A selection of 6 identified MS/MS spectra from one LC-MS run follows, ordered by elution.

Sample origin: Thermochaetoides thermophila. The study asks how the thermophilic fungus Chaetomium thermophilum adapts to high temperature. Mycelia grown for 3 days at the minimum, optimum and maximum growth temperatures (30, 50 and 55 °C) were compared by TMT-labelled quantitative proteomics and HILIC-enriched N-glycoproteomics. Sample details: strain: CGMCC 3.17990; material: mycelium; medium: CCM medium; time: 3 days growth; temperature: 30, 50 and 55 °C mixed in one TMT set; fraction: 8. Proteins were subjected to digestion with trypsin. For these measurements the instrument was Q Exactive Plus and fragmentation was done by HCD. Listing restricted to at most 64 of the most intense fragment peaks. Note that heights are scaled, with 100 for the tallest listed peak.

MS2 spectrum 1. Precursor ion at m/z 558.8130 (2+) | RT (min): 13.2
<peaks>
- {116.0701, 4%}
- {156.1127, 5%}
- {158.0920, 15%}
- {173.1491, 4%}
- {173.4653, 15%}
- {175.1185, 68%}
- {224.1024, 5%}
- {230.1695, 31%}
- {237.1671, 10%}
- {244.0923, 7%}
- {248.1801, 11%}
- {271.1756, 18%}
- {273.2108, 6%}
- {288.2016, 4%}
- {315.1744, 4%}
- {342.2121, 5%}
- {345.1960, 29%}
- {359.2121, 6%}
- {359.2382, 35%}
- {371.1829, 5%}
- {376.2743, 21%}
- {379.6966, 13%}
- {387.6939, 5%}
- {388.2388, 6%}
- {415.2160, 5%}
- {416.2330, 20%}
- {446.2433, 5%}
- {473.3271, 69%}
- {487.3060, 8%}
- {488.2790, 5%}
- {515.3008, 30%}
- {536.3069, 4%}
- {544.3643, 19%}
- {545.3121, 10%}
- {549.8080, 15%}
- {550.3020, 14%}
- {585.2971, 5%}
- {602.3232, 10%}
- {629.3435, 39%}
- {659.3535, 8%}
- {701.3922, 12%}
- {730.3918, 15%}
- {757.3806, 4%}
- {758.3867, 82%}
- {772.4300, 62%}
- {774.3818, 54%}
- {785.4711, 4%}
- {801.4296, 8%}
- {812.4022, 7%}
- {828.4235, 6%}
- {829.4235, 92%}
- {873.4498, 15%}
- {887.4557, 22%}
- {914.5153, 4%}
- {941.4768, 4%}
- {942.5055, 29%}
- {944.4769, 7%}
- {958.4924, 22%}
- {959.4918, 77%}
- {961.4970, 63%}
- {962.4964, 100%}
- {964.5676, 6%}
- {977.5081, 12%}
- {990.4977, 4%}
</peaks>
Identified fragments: 175.1185 [y1]; 288.2016 [y2]; 359.2382 [y3]; 488.2790 [y4]; 602.3232 [y5]; 701.3922 [y6]; 772.4300 [y7]; 345.1960 [b1]; 416.2330 [b2]; 515.3008 [b3]; 629.3435 [b4]; 758.3867 [b5]; 829.4235 [b6]; 942.5055 [b7]; 158.0920 [y1-NH3]; 271.1756 [y2-NH3]; 342.2121 [y3-NH3]; 585.2971 [y5-NH3]; 812.4022 [b6-NH3]; 388.2388 [a2]; 487.3060 [a3]; 730.3918 [a5]; 801.4296 [a6]; 914.5153 [a7]; 549.8080 [parent-H2O^2]; 550.3020 [parent-NH3^2]; 244.0923 [internal NE]; 230.1695 [tag ion]
Interpretation: [+229.1629]-DAVNEALR [firm, 99%]
PTMs: a TMT 6/10/11-plex tag on the N-terminus; Molecular formula: C44[13C]4H82N13[15N]O16; Calculated monoisotopic mass: 1115.6138 Da

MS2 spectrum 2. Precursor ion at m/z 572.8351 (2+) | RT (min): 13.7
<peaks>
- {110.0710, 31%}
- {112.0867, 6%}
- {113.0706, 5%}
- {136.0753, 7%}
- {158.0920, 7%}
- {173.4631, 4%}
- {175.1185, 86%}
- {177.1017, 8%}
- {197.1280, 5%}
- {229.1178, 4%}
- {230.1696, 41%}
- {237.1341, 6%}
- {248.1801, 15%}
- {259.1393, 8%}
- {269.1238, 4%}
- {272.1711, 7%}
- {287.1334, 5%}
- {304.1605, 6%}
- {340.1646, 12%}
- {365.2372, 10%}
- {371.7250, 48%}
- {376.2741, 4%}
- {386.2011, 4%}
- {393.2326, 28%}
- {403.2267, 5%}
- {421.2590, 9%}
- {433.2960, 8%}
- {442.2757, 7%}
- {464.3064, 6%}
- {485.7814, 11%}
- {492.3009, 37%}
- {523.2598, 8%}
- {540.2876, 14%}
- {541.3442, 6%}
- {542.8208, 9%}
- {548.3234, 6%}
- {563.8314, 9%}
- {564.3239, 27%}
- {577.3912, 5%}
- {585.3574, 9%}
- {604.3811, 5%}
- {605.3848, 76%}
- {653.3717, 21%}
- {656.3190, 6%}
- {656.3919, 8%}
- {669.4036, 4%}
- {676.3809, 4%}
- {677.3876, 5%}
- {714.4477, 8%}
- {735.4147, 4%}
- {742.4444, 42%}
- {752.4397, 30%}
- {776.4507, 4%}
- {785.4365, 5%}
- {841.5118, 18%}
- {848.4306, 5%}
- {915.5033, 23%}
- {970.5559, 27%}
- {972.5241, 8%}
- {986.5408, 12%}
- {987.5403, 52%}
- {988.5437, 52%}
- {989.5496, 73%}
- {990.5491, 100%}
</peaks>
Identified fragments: 175.1185 [y1]; 304.1605 [y2]; 403.2267 [y3]; 540.2876 [y4]; 653.3717 [y5]; 752.4397 [y6]; 393.2326 [b1]; 492.3009 [b2]; 605.3848 [b3]; 742.4444 [b4]; 371.7250 [b4^2]; 841.5118 [b5]; 421.2590 [b5^2]; 970.5559 [b6]; 485.7814 [b6^2]; 158.0920 [y1-NH3]; 287.1334 [y2-NH3]; 386.2011 [y3-NH3]; 523.2598 [y4-NH3]; 735.4147 [y6-NH3]; 365.2372 [a1]; 464.3064 [a2]; 577.3912 [a3]; 714.4477 [a4]; 563.8314 [parent-H2O^2]; 564.3239 [parent-NH3^2]; 229.1178 [internal VE]; 237.1341 [internal HV]; 110.0710 [immonium H]; 112.0867 [immonium R-NH3]; 136.0753 [immonium Y]; 230.1696 [tag ion]
Interpretation: [+229.1629]-YVIHVER [firm, 99%]
PTMs: a TMT 6/10/11-plex tag on the N-terminus; Molecular formula: C50[13C]4H86N13[15N]O13; Calculated monoisotopic mass: 1143.6603 Da

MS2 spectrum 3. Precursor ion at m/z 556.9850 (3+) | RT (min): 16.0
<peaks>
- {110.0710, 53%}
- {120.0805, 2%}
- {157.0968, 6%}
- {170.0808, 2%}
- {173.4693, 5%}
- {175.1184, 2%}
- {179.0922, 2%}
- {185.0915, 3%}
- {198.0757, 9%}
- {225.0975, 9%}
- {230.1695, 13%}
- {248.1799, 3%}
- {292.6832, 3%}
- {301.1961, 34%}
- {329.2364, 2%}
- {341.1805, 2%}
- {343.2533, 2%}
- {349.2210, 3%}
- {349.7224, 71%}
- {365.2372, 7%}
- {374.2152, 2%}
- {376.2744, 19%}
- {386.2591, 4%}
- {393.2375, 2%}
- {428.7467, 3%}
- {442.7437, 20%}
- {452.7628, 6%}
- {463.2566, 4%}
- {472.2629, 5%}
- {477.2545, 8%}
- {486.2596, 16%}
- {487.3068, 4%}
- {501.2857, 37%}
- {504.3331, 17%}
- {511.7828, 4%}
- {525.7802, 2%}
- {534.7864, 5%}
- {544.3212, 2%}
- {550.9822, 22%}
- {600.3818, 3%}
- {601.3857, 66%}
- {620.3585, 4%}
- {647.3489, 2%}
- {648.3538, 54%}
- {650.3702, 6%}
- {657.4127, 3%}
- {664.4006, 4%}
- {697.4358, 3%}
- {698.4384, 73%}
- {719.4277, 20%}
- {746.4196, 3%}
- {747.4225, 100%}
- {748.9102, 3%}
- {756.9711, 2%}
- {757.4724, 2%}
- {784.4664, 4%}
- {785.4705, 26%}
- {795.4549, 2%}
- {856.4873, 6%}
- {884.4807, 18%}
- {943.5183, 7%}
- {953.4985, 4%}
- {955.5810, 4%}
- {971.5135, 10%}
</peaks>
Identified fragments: 376.2744 [y1]; 504.3331 [y2]; 601.3857 [y3]; 301.1961 [y3^2]; 698.4384 [y4]; 349.7224 [y4^2]; 785.4705 [y5]; 393.2375 [y5^2]; 386.2591 [b2]; 501.2857 [b3]; 648.3538 [b4]; 747.4225 [b5]; 884.4807 [b6]; 442.7437 [b6^2]; 971.5135 [b7]; 486.2596 [b7^2]; 534.7864 [b8^2]; 487.3068 [y2-NH3]; 292.6832 [y3-NH3^2]; 452.7628 [y6-H2O^2]; 953.4985 [b7-H2O]; 477.2545 [b7-H2O^2]; 525.7802 [b8-H2O^2]; 620.3585 [a4]; 719.4277 [a5]; 856.4873 [a6]; 943.5183 [a7]; 550.9822 [parent-H2O^3]; 157.0968 [internal SP-CO]; 185.0915 [internal SP]; 225.0975 [internal HS]; 110.0710 [immonium H]; 120.0805 [immonium F]; 230.1695 [tag ion]
Interpretation: [+229.1629]-GVDFVHSPPQK[+229.1629] [firm, 99%]
PTMs: a TMT 6/10/11-plex tag on the N-terminus and a TMT 6/10/11-plex tag on K11; Molecular formula: C71[13C]8H123N17[15N]2O20; Calculated monoisotopic mass: 1667.9401 Da

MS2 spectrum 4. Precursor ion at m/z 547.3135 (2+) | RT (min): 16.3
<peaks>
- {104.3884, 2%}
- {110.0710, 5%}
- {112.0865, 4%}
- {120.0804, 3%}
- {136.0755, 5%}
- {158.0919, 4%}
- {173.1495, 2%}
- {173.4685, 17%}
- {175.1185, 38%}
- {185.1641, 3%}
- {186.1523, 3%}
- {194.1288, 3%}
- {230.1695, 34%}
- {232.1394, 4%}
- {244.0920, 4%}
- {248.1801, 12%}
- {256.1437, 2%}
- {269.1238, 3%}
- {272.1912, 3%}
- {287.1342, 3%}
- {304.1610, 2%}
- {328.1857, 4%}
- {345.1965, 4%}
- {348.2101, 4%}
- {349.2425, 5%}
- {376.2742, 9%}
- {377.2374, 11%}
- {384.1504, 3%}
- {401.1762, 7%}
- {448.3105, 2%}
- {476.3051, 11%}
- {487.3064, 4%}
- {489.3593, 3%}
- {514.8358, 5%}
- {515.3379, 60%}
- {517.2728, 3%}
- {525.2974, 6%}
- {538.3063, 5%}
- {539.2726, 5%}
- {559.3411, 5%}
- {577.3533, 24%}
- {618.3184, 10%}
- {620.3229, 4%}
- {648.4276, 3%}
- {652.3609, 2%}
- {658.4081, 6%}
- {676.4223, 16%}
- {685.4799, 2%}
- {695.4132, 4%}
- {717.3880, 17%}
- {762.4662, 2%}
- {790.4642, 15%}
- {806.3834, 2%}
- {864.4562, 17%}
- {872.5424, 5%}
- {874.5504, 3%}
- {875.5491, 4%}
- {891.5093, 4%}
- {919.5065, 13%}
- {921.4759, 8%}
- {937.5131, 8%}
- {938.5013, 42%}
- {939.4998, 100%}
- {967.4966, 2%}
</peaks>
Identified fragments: 175.1185 [y1]; 304.1610 [y2]; 517.2728 [y4]; 618.3184 [y5]; 717.3880 [y6]; 377.2374 [b1]; 476.3051 [b2]; 577.3533 [b3]; 676.4223 [b4]; 790.4642 [b5]; 919.5065 [b6]; 158.0919 [y1-NH3]; 287.1342 [y2-NH3]; 401.1762 [y3-NH3]; 559.3411 [b3-H2O]; 658.4081 [b4-H2O]; 349.2425 [a1]; 448.3105 [a2]; 648.4276 [a4]; 762.4662 [a5]; 891.5093 [a6]; 538.3063 [parent-H2O^2]; 112.0865 [immonium R-NH3]; 120.0804 [immonium F]; 230.1695 [tag ion]
Interpretation: [+229.1629]-FVTVNER [firm, 99%]
PTMs: a TMT 6/10/11-plex tag on the N-terminus; Molecular formula: C46[13C]4H81N12[15N]O14; Calculated monoisotopic mass: 1092.6130 Da

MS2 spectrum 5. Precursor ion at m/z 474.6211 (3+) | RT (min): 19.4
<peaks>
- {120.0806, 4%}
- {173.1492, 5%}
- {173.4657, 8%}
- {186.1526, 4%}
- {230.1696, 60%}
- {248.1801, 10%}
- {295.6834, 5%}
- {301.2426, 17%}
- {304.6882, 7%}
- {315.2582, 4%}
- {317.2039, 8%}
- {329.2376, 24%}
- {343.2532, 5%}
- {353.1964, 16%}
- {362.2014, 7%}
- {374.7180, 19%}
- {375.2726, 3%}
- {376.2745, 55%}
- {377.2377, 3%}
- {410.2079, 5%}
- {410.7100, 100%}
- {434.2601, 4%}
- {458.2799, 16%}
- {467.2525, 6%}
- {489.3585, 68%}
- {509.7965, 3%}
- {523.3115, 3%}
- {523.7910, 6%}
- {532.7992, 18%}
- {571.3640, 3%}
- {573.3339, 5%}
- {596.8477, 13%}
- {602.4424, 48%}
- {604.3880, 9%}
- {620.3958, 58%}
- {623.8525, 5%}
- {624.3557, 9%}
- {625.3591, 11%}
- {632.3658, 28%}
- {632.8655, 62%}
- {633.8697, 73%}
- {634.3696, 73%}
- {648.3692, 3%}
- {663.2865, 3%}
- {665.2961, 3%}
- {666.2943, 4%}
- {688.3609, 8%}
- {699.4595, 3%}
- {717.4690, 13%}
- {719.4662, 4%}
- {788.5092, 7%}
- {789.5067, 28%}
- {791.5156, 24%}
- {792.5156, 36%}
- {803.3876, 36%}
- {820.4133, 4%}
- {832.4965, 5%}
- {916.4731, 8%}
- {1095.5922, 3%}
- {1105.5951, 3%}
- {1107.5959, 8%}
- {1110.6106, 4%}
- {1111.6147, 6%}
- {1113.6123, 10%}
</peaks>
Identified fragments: 376.2745 [y1]; 489.3585 [y2]; 602.4424 [y3]; 717.4690 [y4]; 832.4965 [y5]; 523.3115 [y7^2]; 377.2377 [b1]; 434.2601 [b2]; 295.6834 [b3^2]; 353.1964 [b4^2]; 820.4133 [b5]; 410.7100 [b5^2]; 467.2525 [b6^2]; 523.7910 [b7^2]; 699.4595 [y4-H2O]; 573.3339 [b3-NH3]; 688.3609 [b4-NH3]; 803.3876 [b5-NH3]; 916.4731 [b6-NH3]; 120.0806 [immonium F]; 230.1696 [tag ion]
Interpretation: [+229.1629]-FGRDDILK[+229.1629] [firm, 99%]
PTMs: a TMT 6/10/11-plex tag on the N-terminus and a TMT 6/10/11-plex tag on K8; Molecular formula: C59[13C]8H110N14[15N]2O17; Calculated monoisotopic mass: 1420.8444 Da

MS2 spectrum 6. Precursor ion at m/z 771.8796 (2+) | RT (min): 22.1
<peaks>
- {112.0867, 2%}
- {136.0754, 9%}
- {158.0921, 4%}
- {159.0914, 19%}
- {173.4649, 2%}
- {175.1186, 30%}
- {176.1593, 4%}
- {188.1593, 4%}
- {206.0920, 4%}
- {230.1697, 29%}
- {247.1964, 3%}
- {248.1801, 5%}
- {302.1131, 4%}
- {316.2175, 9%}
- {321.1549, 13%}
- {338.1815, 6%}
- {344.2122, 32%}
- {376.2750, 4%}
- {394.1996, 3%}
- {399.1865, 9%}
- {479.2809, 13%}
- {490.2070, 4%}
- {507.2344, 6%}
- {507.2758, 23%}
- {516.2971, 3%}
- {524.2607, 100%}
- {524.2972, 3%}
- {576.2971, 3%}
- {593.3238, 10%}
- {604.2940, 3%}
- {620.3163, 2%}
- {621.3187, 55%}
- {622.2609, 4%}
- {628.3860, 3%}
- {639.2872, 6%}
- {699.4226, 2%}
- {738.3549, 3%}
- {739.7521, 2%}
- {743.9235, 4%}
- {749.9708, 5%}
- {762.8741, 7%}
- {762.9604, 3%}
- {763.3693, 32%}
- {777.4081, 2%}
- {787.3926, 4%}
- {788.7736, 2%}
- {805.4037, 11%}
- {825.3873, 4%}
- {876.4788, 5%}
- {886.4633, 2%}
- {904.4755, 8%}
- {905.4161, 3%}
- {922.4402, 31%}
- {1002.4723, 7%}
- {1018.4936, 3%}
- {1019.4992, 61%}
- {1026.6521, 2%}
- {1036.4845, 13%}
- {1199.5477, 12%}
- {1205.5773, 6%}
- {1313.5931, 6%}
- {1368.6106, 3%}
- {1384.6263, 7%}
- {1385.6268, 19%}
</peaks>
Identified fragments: 175.1186 [y1]; 338.1815 [y2]; 524.2607 [y3]; 639.2872 [y4]; 738.3549 [y5]; 825.3873 [y6]; 922.4402 [y7]; 1036.4845 [y8]; 1199.5477 [y9]; 344.2122 [b1]; 507.2758 [b2]; 621.3187 [b3]; 805.4037 [b5]; 904.4755 [b6]; 1019.4992 [b7]; 1205.5773 [b8]; 158.0921 [y1-NH3]; 321.1549 [y2-NH3]; 507.2344 [y3-NH3]; 622.2609 [y4-NH3]; 905.4161 [y7-NH3]; 604.2940 [b3-NH3]; 787.3926 [b5-H2O]; 886.4633 [b6-H2O]; 1002.4723 [b7-NH3]; 316.2175 [a1]; 479.2809 [a2]; 593.3238 [a3]; 777.4081 [a5]; 876.4788 [a6]; 762.8741 [parent-H2O^2]; 763.3693 [parent-NH3^2]; 302.1131 [internal DW]; 399.1865 [internal PSVD]; 112.0867 [immonium R-NH3]; 136.0754 [immonium Y]; 159.0914 [immonium W]; 230.1697 [tag ion]
Interpretation: [+229.1629]-NYNPSVDWYR [firm, 99%]
PTMs: a TMT 6/10/11-plex tag on the N-terminus; Molecular formula: C68[13C]4H100N17[15N]O20; Calculated monoisotopic mass: 1541.7466 Da